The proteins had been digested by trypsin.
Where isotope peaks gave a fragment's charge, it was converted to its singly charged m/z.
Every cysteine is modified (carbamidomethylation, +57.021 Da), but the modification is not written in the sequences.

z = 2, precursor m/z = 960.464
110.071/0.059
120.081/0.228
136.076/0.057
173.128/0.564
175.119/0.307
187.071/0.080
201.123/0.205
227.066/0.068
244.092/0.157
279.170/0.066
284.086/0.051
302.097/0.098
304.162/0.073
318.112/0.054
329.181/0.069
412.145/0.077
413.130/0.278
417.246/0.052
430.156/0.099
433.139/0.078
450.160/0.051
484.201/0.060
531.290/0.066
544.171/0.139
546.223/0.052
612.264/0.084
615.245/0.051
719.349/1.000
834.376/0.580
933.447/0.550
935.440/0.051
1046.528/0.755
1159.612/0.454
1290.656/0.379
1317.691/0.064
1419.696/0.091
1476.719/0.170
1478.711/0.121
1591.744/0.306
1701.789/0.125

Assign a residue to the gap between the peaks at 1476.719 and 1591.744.
It works out to 115.025, which fits aspartate (D) (residue mass 115.027).

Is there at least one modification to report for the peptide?
Negative.

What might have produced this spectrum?
SIQDGEMLLVDGMNLER
Posterior probability: 99%
Alternatives: nothing close

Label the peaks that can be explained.
- y6, 719.349
- y9, 1046.528
- y7, 834.376
- a2, 173.128
- y8, 933.447
- y10, 1159.612
- y11, 1290.656
- y1, 175.119
- y14, 1591.744
- b2, 201.123
- y13, 1476.719
- int QD, 244.092
- y15-H2O, 1701.789
- int QDGE, 430.156
- int DGE, 302.097
- y12, 1419.696
- b6-H2O, 612.264
- int GE, 187.071
- int DGEM, 433.139
- y2, 304.162
- b3, 329.181
- y4, 531.290
- b5-NH3, 484.201
- int GEM, 318.112
- y3, 417.246
- int DGE-H2O, 284.086

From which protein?
N-like protein (A0A2L1K0W3, Spodoptera frugiperda), residues 59 to 75; it is shared, with other genes numbering 2.

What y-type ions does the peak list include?
y1, y2, y3, y4, y6, y7, y8, y9, y10, y11, y12, y13 and y14.

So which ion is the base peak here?
That peak, m/z 719.349, is y6: the last 6 residues (GMNLER), charge 1+.

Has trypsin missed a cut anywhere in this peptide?
No missed cleavages.